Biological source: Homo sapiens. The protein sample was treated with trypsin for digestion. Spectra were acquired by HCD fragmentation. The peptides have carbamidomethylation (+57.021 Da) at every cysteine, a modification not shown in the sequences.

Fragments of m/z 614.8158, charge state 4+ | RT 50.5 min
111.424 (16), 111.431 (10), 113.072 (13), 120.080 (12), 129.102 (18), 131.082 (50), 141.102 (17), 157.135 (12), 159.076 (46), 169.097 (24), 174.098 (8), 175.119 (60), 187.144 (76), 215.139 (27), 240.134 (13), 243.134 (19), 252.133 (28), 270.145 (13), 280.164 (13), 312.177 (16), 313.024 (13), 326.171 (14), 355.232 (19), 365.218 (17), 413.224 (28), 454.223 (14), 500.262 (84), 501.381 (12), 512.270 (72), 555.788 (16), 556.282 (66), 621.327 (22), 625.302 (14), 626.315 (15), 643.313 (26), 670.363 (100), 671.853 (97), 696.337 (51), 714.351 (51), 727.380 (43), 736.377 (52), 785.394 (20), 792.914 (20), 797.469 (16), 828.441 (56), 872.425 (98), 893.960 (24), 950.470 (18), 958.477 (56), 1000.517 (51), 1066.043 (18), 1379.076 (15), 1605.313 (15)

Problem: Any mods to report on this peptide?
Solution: No, nothing to report.

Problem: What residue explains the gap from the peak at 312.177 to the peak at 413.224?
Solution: The step is 101.047; threonine (T) has residue mass 101.048 and matches it.

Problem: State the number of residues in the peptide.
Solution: Number of residues: 23.

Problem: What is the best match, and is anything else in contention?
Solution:
  ASPATIEMAIETLQKSDGLSTHR [near certain]

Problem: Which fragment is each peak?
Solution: 175.119 y1 +R | 312.177 y2 +H | 413.224 y3 +T | 500.262 y4 +S | 670.363 y6 +GL | 785.394 y7 +D | 1000.517 y9 +KS | 621.327 y11(2+) +LQ | 671.853 y12(2+) +T | 736.377 y13(2+) +E | 828.441 y15(2+) +AI | 958.477 y17(2+) +EM | 159.076 b2 +AS | 872.425 b9 | 792.914 b15(2+) | 893.960 b17(2+) +SD | 555.788 y10-18(2+) | 556.282 y10-17(2+) | 727.380 y13-18(2+) | 131.082 a2 | 141.102 int(PA-28) | 169.097 int(PA) | 187.144 int(TI-28) | 215.139 int(TI) | 243.134 int(IE) | 252.133 int(PAT-18) | 270.145 int(PAT) | 512.270 int(PATIE) | 643.313 int(PATIEM)

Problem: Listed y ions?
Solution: y1, y2, y3, y4, y6, y7, y9, y11, y12, y13, y15 and y17.

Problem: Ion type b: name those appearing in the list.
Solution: b2, b9, b15 and b17.

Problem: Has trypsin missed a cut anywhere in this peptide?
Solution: The sequence shows 1: after K15.

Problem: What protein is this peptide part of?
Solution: Transcription factor RFX3 (RFX3, P48380), residues 154 to 176.